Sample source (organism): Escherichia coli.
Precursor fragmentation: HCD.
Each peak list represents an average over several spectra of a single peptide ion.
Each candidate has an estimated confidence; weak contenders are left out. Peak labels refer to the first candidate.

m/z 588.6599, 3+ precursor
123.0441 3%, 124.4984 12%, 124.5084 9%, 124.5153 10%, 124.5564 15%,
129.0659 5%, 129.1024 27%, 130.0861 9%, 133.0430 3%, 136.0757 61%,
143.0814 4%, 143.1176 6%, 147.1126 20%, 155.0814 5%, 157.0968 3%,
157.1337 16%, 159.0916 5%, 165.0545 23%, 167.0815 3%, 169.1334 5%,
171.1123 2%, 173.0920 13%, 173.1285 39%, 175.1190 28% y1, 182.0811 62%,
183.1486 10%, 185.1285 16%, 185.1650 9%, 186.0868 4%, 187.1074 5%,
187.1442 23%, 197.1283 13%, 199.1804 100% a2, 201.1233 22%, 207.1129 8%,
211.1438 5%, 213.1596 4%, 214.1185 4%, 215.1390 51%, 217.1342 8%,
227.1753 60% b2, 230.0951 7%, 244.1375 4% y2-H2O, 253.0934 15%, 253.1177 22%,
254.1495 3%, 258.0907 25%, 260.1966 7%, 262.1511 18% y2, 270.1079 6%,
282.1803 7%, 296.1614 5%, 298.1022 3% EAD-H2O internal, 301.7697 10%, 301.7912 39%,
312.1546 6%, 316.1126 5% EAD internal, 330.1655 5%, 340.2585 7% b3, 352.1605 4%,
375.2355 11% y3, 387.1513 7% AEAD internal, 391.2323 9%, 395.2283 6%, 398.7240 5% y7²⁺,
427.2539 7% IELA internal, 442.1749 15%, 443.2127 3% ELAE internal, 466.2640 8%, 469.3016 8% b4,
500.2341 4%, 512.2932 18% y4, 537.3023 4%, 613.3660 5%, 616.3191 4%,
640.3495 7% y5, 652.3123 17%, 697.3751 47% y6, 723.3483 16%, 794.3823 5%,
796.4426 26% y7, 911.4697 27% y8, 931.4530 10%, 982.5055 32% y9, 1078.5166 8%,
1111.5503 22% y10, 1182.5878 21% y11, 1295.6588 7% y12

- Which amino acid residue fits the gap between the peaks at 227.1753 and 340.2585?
  Peak-to-peak difference 113.0832; matches leucine or isoleucine (L/I), residue mass 113.0841.

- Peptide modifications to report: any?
  No, none to report.

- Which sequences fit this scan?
  IIIELAEADVGQHISR, 99%

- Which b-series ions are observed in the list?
  b2, b3 and b4.

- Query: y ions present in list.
  y1, y2, y3, y4, y5, y6, y7, y8, y9, y10, y11 and y12.

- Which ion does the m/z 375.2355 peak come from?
  The ion y3 gives the peak at m/z 375.2355; it corresponds to the last 3 residues (ISR), charge 1+.